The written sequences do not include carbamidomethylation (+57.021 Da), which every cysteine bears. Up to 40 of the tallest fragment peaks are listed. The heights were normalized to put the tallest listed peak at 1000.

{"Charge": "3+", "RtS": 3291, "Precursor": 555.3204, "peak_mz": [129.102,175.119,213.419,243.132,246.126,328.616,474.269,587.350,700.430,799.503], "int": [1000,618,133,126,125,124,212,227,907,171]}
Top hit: KAAGIASEHVLLGLER 0.90
PTMs: none
Molecular formula: C73H126N22O22
Calculated monoisotopic mass: 1662.9417 Da
Mass error: -1.4 ppm
Explained intensity: 62%
Backbone bonds with an ion: 5 of 15
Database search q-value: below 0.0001
Order not shown by the fragments: K1-H9, G13-E15
Annotated peaks: 700.430 is y6, 175.119 is y1, 587.350 is y5, 474.269 is y4, 799.503 is y7, 243.132 is internal-LE

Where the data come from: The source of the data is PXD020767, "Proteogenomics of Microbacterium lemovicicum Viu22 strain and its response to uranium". The sample analysed here came from Microbacterium sp. LEw-1055. Conditions of this sample: strain: Viu22. The peptides come from proteins digested with trypsin. The data come from Q Exactive HF.